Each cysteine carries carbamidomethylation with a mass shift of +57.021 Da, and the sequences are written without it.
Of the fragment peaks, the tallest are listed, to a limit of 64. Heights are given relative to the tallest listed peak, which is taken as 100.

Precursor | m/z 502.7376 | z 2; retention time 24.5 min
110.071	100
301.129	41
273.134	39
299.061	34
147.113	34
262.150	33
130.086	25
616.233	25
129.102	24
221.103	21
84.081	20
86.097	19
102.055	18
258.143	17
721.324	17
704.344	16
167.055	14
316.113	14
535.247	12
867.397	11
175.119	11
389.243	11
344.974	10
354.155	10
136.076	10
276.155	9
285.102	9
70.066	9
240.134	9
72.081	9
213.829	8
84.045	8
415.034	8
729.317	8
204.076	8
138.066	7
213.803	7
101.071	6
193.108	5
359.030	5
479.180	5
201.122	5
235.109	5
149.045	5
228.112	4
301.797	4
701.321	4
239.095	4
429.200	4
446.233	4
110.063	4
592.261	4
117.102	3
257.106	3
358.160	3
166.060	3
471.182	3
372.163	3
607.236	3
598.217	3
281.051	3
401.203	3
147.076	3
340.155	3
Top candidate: HYAEDLEK
How sure: confident
Alternatives: none
Formula: C44H65N11O16 | Calculated monoisotopic mass: 1003.4611 Da | Precursor mass error: -0.4 ppm | Explained intensity: 61% | Bond coverage: 6 of 7 | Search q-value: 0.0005 | Precursor neutral mass: 1003.461 Da | Cleavage: one end was not made by the enzyme | Order not shown by the fragments: E4-D5
Fragment ions: immonium H = 110.071; b2 = 301.129; a2 = 273.134; y1 = 147.113; y1-NH3 = 130.086; b5 = 616.233; y1-H2O = 129.102; immonium K-NH3 = 84.081; immonium L/I = 86.097; immonium E = 102.055; y2-H2O = 258.143; y6 = 704.344; internal AED = 316.113; y7 = 867.397; y3 = 389.243; b3-H2O = 354.155; immonium Y = 136.076; y2 = 276.155; immonium E-H2O = 84.045; b6 = 729.317; internal YAED = 479.180; internal YA = 235.109; a6 = 701.321; internal EDL = 358.160; b3 = 372.163; b5-H2O = 598.217

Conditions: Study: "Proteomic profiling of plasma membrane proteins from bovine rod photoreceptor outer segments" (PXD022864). Organisms in this study: Bos taurus and Mus musculus. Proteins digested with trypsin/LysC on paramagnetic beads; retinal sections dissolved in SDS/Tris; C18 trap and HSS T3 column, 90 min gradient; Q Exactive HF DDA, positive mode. Conditions of this sample: material: retina serial section; section number: 2. The digestion used trypsin. Measured on Q Exactive HF (HCD).